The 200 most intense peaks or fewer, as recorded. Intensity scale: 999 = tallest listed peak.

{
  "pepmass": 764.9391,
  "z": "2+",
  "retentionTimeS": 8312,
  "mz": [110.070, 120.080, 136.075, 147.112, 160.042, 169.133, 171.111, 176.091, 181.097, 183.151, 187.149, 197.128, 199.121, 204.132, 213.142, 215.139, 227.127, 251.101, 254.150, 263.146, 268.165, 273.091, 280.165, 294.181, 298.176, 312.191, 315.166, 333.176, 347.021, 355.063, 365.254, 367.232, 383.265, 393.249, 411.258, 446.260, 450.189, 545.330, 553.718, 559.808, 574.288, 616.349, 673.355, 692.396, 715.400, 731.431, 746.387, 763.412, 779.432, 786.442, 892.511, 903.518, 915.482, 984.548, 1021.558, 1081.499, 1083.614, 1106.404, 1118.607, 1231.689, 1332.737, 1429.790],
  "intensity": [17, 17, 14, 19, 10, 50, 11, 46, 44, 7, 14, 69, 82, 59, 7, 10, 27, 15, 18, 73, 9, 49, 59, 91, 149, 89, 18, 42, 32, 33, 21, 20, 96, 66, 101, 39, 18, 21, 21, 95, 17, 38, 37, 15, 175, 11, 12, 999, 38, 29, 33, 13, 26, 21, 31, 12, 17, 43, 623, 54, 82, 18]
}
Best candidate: VPTLPELSFVIEGK
Match probability: 0.90
Formula: C72H117N15O21
Precursor mass error: +5.8 ppm
Intensity explained: 57%
Cleavages seen: 13 of 13
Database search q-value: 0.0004
Protein's organism: Heligmosomoides polygyrus
Neutral mass: 1527.864 Da
Residues whose order the peaks leave open: none
Fragment assignments: 1118.607 is y10 | 715.400 is y13^2 | 298.176 is b3 | 411.258 is b4 | 383.265 is a4 | 559.808 is y10^2 | 294.181 is internal PTL-18 | 312.191 is internal PTL | 1332.737 is y12 | 197.128 is b2 | 393.249 is b4-18 | 204.132 is y2 | 280.165 is b3-18 | 1231.689 is y11 | 169.133 is a2 | 333.176 is y3 | 446.260 is y4 | 779.432 is y7 | 616.349 is y11^2 | 673.355 is internal PELSFV | 892.511 is y8 | 1021.558 is y9 | 545.330 is y5 | 984.548 is b9 | 147.112 is y1 | 1429.790 is y13 | 315.166 is y3-18 | 1083.614 is b10 | 120.080 is imm. F | 574.288 is internal PELSF | 692.396 is y6 | 215.139 is internal TL

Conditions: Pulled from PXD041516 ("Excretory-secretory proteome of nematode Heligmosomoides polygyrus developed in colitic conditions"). The specimen is from Heligmosomoides polygyrus bakeri. The study compares the excretory-secretory proteins of Heligmosomoides polygyrus bakeri fourth-stage larvae, males and females, that developed in mice with dextran sulphate sodium-induced colitis or in untreated control mice. Larvae were collected six days after infection, cultured by sex, and their secreted proteins identified by LC-MS/MS. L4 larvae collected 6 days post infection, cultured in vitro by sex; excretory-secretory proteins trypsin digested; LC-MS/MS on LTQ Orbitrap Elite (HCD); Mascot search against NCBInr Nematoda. Conditions of this sample: material: excretory-secretory products; time: L4 stage (6 days post infection). The digest was prepared with trypsin. Analysis was carried out on LTQ Orbitrap Elite.